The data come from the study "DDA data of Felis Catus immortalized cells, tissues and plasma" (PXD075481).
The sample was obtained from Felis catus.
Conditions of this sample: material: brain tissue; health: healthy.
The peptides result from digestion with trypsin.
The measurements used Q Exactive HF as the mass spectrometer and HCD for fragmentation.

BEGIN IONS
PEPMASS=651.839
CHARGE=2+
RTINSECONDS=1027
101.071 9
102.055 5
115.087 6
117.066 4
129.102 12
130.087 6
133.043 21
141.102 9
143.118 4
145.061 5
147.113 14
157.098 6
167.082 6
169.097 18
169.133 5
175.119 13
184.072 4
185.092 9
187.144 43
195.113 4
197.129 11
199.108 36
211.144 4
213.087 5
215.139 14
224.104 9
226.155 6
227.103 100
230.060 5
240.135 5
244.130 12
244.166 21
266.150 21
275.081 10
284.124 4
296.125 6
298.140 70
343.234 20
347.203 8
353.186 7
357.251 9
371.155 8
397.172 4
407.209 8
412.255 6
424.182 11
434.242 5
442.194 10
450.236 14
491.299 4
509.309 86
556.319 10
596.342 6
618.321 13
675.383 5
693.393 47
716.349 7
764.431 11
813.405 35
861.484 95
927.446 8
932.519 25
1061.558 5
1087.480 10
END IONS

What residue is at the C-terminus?
K = lysine.

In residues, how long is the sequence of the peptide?
Number of residues: 14.

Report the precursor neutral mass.
Multiplying (m/z − 1.00728) by 2 gives a neutral mass of 1301.663 Da.

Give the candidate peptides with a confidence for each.
GSPEAPAPSPPAPK - confident

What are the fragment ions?
imm. E = 102.06, a2 = 117.07, y1-H2O = 129.10, y1-NH3 = 130.09, b2 = 145.06, y1 = 147.11, b3-H2O = 224.10, y2-H2O = 226.16, internal APA = 240.14, y2 = 244.17, internal PAP = 266.15, internal PEA = 298.14, y7²⁺ = 347.20, b4 = 371.16, y4 = 412.26, b5-H2O = 424.18, b5 = 442.19, internal PAPSP = 450.24, y5 = 509.31, y6 = 596.34, y7-H2O = 675.38, y7 = 693.39, y8 = 764.43, y9 = 861.48, y10 = 932.52, y11 = 1061.56

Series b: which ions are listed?
b2, b4 and b5.

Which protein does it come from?
DUF4592 domain-containing protein (CRACDL, A0ABI7W4E2), residues 465 to 478.

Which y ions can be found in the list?
y1, y2, y4, y5, y6, y7, y8, y9, y10 and y11.